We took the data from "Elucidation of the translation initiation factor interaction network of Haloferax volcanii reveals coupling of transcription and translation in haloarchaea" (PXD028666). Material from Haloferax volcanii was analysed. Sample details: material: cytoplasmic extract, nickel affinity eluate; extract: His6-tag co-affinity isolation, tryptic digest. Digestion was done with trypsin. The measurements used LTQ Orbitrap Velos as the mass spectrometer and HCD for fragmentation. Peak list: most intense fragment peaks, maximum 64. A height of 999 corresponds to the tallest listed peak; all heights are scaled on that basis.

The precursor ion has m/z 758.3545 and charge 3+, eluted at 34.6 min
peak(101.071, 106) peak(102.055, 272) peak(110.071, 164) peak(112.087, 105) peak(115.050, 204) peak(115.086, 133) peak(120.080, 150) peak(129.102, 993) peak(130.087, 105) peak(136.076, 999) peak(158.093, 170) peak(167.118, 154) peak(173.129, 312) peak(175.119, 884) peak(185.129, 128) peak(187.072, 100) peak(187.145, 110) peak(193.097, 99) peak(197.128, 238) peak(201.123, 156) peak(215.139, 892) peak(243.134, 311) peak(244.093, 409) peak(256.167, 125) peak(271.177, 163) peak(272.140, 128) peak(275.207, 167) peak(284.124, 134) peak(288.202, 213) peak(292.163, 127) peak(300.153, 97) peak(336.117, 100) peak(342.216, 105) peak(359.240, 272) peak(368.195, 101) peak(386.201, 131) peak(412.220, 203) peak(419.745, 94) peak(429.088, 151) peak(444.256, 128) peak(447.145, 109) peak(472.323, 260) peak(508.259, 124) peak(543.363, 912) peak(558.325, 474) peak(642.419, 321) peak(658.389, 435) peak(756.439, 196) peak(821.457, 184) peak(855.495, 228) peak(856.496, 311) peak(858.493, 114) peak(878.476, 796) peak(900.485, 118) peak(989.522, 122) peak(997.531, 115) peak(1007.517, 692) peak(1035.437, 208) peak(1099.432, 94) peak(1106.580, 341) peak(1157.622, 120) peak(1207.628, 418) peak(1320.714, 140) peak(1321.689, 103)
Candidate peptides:
- TTFESM(ox)RDDLPGSAQIVM(ox)SR [0.60]
Observed mass: 2272.042 Da
Fragment annotation: {"175.12": "y1", "508.26": "y4", "1099.43": "b9", "158.09": "y1-NH3", "444.26": "y4-CH4SO", "756.44": "y7-CH4SO", "900.49": "y9-CH4SO", "1035.44": "b9-CH4SO", "101.07": "imm. Q", "102.06": "imm. E", "112.09": "imm. R-NH3", "120.08": "imm. F"}